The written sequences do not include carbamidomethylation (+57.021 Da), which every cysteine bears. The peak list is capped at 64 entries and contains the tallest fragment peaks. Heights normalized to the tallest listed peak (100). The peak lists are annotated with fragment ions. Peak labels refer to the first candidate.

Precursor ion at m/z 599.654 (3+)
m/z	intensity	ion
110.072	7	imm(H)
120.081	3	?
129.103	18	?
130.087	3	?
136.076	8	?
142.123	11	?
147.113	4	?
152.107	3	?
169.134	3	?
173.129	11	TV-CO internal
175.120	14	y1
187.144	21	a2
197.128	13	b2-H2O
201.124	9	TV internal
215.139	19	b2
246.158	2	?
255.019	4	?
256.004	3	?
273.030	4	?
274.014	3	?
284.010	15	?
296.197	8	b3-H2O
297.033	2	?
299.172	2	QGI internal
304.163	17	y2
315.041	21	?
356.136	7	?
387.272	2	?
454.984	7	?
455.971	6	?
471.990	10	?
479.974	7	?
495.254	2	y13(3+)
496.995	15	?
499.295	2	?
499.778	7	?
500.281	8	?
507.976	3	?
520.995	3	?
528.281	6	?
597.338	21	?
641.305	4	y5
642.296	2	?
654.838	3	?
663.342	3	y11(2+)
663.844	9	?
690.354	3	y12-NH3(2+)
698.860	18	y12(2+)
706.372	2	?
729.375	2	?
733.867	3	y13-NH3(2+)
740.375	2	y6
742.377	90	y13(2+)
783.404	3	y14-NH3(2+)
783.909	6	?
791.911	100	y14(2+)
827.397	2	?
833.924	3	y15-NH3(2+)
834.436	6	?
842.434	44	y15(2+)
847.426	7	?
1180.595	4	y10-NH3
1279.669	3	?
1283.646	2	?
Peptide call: LTVSAQGIRMVHAEER, probability 99%
PTMs: none; Chemical formula: C75H129N25O24S; Explained intensity: 61%; Bond coverage: 9 of 15; Protein: Protein FAM43A (FAM43A, Q8N2R8); Position in protein: 111-126; Taxon: Homo sapiens; Stretches of unproven order: Q6-M10, H12-E14

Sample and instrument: Source organism: Homo sapiens. Proteins were subjected to digestion with trypsin. Peptides were fragmented with HCD.